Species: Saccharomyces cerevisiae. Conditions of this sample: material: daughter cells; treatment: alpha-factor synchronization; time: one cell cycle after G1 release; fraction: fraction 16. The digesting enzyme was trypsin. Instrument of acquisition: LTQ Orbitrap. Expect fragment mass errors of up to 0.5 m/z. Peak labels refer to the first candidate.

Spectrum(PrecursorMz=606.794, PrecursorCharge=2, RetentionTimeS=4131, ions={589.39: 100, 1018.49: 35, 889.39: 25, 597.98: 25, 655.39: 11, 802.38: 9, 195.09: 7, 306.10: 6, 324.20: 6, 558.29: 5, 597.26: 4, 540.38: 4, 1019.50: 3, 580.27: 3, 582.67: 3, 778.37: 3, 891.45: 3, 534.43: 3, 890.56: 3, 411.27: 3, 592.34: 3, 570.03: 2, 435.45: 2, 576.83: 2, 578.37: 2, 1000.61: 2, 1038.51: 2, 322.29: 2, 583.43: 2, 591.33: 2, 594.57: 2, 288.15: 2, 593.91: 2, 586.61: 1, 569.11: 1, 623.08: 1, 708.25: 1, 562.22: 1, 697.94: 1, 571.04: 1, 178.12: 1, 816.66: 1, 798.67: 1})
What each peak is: y3 (435.45); y5 (655.39); y6 (802.38); y7 (889.39); y8 (1018.49); y9^2 (578.37); b2 (195.09); b3 (324.20); b4 (411.27); b5 (558.29); b7 (778.37); b8 (891.45); b9 (1038.51); y4-18 (580.27); b3-18 (306.10); b5-18 (540.38); b6-18 (597.26); p-18^2 (597.98); y7 13C (890.56); y8 13C (1019.50)
Suggested sequence: GHESFGYIFR (99%)
Formula: C57H77N15O15 | Calculated monoisotopic mass: 1211.5724 Da | Share of listed intensity explained: 54% | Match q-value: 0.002 | Source protein: 3'(2'),5'-bisphosphate nucleotidase (MET22, P32179) | Position in protein: 190-199 | Protein's organism: Saccharomyces cerevisiae | Measured neutral mass: 1211.573 Da | Stretches of unproven order: G6-Y7